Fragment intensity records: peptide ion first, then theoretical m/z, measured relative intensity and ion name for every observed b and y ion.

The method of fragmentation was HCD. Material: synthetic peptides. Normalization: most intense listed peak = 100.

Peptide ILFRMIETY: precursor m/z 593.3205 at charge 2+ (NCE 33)
903.512: 100 <b7>
182.081: 95 <y1>
959.466: 72 <y7>
283.129: 63 <y2>
774.469: 34 <b6>
1004.560: 24 <b8>
661.385: 23 <b5>
1072.550: 23 <y8>
227.175: 22 <b2>
530.345: 15 <b4>
812.397: 7 <y6>
374.244: 4 <b3>
331.196: 2 <b5 2+>
412.171: 2 <y3>
452.260: 2 <b7 2+>
502.784: 1 <b8 2+>

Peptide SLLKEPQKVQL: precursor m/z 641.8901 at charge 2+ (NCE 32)
712.435: 100 <y6>
201.123: 66 <b2>
571.345: 52 <b5>
969.573: 36 <y8>
1023.620: 35 <b9>
260.160: 29 <y2>
485.290: 25 <y8 2+>
841.478: 25 <y7>
576.343: 21 <b10 2+>
796.456: 21 <b7>
314.207: 20 <b3>
541.832: 19 <y9 2+>
512.313: 16 <b9 2+>
1082.657: 15 <y9>
487.324: 12 <y4>
924.551: 12 <b8>
442.302: 9 <b4>
132.102: 7 <y1>
359.229: 6 <y3>
462.779: 5 <b8 2+>

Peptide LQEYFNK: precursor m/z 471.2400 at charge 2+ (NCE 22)
700.330: 100 <y5>
242.150: 42 <b2>
828.389: 22 <y6>
571.287: 17 <y4>
414.698: 11 <y6 2+>
371.193: 8 <b3>
408.224: 7 <y3>
261.156: 6 <y2>
147.113: 3 <y1>
534.256: 2 <b4>
681.324: 1 <b5>

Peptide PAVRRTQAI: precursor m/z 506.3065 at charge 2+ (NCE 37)
169.097: 100 <b2>
341.211: 67 <b6 2+>
432.245: 51 <y4>
132.102: 49 <y1>
203.139: 37 <y2>
405.241: 33 <b7 2+>
440.759: 33 <b8 2+>
880.511: 31 <b8>
588.346: 27 <y5>
290.688: 18 <b5 2+>
457.780: 18 <y8 2+>
422.262: 16 <y7 2+>
809.474: 16 <b7>
268.166: 12 <b3>
424.267: 12 <b4>
681.415: 12 <b6>

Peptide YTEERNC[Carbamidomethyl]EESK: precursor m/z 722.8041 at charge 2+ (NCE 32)
234.145: 100 <y2>
1211.463: 65 <b9>
641.272: 44 <y10 2+>
1082.421: 39 <b8>
147.113: 32 <y1>
526.227: 29 <y8 2+>
1180.490: 15 <y9>
363.187: 12 <y3>
590.749: 11 <y9 2+>
793.348: 10 <b6>
1298.495: 10 <b10>
922.405: 9 <y7>
1281.538: 9 <y10>
492.230: 8 <y4>
953.378: 8 <b7>

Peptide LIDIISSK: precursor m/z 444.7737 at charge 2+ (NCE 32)
662.372: 100 <y6>
321.177: 55 <y3>
434.261: 27 <y4>
342.202: 26 <b3>
775.456: 23 <y7>
234.145: 19 <y2>
227.175: 17 <b2>
547.345: 16 <y5>
147.113: 8 <y1>
455.286: 2 <b4>

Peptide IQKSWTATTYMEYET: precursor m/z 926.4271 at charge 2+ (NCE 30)
242.150: 100 <b2>
1440.683: 57 <b12>
249.108: 41 <y2>
412.171: 39 <y3>
457.277: 33 <b4>
744.404: 30 <b6>
1180.600: 28 <b10>
120.066: 26 <y1>
815.441: 26 <b7>
643.356: 24 <b5>
916.489: 24 <b8>
370.245: 20 <b3>
720.845: 20 <b12 2+>
1311.640: 17 <b11>
1017.536: 15 <b9>
541.214: 13 <y4>
590.803: 11 <b10 2+>
672.255: 9 <y5>
656.324: 7 <b11 2+>

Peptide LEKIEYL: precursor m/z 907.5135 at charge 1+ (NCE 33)
484.313: 100 <b4>
613.356: 62 <b5>
371.229: 56 <b3>
243.134: 34 <b2>
776.419: 29 <b6>
665.387: 23 <y5>
295.165: 11 <y2>
794.429: 6 <y6>
132.102: 3 <y1>

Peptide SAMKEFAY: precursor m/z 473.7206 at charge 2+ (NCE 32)
182.081: 100 <y1>
159.076: 31 <b2>
694.323: 22 <b6>
788.365: 19 <y6>
253.118: 18 <y2>
547.254: 17 <b5>
657.324: 15 <y5>
765.360: 14 <b7>
418.212: 4 <b4>
290.117: 3 <b3>
400.187: 2 <y3>
859.402: 1 <y7>

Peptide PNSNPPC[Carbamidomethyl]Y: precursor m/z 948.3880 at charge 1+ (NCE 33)
536.217: 100 <y4>
439.165: 20 <y3>
342.112: 7 <y2>
413.178: 7 <b4>
212.103: 4 <b2>
510.231: 4 <b5>
299.135: 3 <b3>